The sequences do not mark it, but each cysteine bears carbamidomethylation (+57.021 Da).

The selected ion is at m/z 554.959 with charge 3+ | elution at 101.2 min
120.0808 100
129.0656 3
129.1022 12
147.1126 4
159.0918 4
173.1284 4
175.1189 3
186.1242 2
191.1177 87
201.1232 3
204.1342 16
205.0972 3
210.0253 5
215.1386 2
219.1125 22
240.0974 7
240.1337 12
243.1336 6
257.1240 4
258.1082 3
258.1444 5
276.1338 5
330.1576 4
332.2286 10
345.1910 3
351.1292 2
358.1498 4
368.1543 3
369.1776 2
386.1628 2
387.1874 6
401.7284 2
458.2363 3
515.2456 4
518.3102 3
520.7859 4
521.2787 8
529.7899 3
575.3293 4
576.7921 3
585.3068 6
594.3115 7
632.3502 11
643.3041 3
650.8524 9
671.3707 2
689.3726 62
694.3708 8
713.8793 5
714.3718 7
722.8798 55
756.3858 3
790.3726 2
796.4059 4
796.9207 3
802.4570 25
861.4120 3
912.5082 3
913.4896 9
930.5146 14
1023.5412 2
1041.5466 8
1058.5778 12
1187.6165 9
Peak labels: y1 +K (147.1126), y2 +G (204.1342), y3 +K (332.2286), y4 +W (518.3102), y5 +G (575.3293), y6 +G (632.3502), y7 +G (689.3726), y7(2+) (345.1910), y8 +L (802.4570), y8(2+) (401.7284), y9 +Q (930.5146), y10 +Q (1058.5778), y10(2+) (529.7899), y11 +E (1187.6165), y11(2+) (594.3115), y12(2+) +L (650.8524), y13(2+) +S (694.3708), y14(2+) +G (722.8798), b2 +AF (219.1125), b3 +G (276.1338), b8 (861.4120), y1-H2O (129.1022), y2-H2O (186.1242), y9-NH3 (913.4896), y10-NH3 (1041.5466), y10-NH3(2+) (521.2787), y11-H2O(2+) (585.3068), y14-H2O(2+) (713.8793), y14-NH3(2+) (714.3718), b5-H2O (458.2363), a2 (191.1177), internal SL-CO (173.1284), internal SL (201.1232), internal FG (205.0972), internal LE-CO (215.1386), internal EQ-H2O (240.0974), internal GSL-H2O (240.1337), internal LE (243.1336), internal QQ (257.1240), internal EQ (258.1082), internal GSL (258.1444), internal GGGW (358.1498), internal GSLE (387.1874), Imm-F (120.0808), Imm-W (159.0918)
First choice: AFGSLEQQLGGGWKGK (confidence 0.99)
Mods: none
Chemical formula: C75H115N21O22
Bond coverage: 14 of 15
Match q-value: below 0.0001
Precursor neutral mass: 1661.855 Da
Order taken from the database: A1-F2

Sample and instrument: Biological source: Pseudomonas aeruginosa PAO1. Recorded for this sample: strain: PAO1; material: cell lysate; medium: iron-starvation medium. The enzyme used for digestion was trypsin. Acquisition instrument: Q Exactive.